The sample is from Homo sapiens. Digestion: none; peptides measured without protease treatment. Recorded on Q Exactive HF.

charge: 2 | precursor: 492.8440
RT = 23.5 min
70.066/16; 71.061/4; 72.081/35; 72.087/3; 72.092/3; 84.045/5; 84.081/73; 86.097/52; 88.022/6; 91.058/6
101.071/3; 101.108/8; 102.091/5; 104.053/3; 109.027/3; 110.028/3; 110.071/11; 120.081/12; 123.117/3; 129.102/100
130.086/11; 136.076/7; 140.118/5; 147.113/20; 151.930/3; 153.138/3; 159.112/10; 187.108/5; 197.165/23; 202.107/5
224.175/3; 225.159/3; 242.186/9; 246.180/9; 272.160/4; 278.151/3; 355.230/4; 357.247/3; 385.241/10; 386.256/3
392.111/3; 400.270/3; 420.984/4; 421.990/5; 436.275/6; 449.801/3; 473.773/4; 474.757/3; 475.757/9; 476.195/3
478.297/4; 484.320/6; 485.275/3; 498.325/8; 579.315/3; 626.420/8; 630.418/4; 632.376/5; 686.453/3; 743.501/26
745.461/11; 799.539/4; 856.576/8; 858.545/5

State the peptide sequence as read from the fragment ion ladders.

The precursor ion at m/z 492.8440 carries charge 2+, so its neutral mass is 983.673 Da.

y series | from C-terminus | start H2O + H+ (19.018):
y1 147.113: +128.095 = K
y2 246.180: +99.067 = V
y 630.418: +384.238 = an unread stretch
y 743.501: +113.083 = L/I
y 856.576: +113.075 = L/I
Remainder from the last y ion to MH+: 128.10 = K

Stepping through the b ions from the N-terminus, beginning from a proton (1.007):
b2 242.186: +241.179 = a gap that may be K + L/I (this step gives no order)
b 626.420: +384.234 = an unread stretch
Subtracting water and the last b ion from MH+: 340.25 = an unread stretch

Between the cleavages of b 626.420 and y 630.418, by the precursor mass: 271.15 = an unread stretch
Between the cleavages of b 626.420 and y 246.180, by the precursor mass: 113.09 = L/I

Result: KLL[271.15 Da]LVK, incomplete where a mass is shown. Mass does not tell L from I, so L stands for either.

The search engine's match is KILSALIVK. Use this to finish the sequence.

SAL weighs 271.153, for the gap of 271.15.
Total: 983.674 Da calculated, 983.673 Da from the precursor.

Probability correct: 0.99
Fragment matches:
mz,ion
147.113,y1
246.180,y2
630.418,y6
743.501,y7
856.576,y8
242.186,b2
626.420,b6
129.102,y1-18
130.086,y1-17
224.175,b2-18
225.159,b2-17
101.108,a1
272.160,int LSA
385.241,int ILSA
72.081,Imm-V
84.081,Imm-K-17
86.097,Imm-L/I